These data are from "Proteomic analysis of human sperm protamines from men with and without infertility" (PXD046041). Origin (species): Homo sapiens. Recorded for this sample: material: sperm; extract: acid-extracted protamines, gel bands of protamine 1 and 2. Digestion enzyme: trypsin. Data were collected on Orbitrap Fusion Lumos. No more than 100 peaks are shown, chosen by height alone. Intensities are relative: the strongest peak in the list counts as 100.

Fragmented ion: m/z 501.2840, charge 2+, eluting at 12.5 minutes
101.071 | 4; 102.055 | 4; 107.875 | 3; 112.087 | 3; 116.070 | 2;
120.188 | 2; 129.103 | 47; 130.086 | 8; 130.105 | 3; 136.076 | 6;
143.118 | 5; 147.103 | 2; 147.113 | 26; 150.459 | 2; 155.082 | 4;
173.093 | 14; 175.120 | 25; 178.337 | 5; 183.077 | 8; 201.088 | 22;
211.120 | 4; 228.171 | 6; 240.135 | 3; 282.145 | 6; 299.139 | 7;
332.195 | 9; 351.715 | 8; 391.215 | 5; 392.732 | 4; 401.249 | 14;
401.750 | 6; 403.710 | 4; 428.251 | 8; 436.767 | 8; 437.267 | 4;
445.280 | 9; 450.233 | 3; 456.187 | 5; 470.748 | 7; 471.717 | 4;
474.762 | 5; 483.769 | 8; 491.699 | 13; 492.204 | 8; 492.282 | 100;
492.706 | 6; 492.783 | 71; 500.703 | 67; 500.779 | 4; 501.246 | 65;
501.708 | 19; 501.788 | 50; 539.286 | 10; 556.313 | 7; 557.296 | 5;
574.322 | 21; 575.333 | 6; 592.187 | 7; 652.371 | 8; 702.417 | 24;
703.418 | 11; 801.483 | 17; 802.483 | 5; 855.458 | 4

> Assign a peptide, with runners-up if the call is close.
{"EAVKELGQK": "firm"}

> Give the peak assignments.
101.071,Imm-Q
102.055,a1
129.103,y1-H2O
130.086,y1-NH3
130.105,y1-H2O iso1
147.113,y1
173.093,a2
183.077,b2-H2O
201.088,b2
228.171,internal VK
282.145,b3-H2O
332.195,y3
351.715,y6^2+
392.732,y7-NH3^2+
401.249,y7^2+
401.750,y7^2+ iso1
428.251,b4
436.767,y8^2+
437.267,y8^2+ iso1
445.280,y4
492.282,precursor-H2O^2+
492.783,precursor-H2O^2+ iso1
539.286,b5-H2O
556.313,y5-H2O
557.296,b5
574.322,y5
652.371,b6-H2O
702.417,y6
703.418,y6 iso1
801.483,y7
802.483,y7 iso1
855.458,b8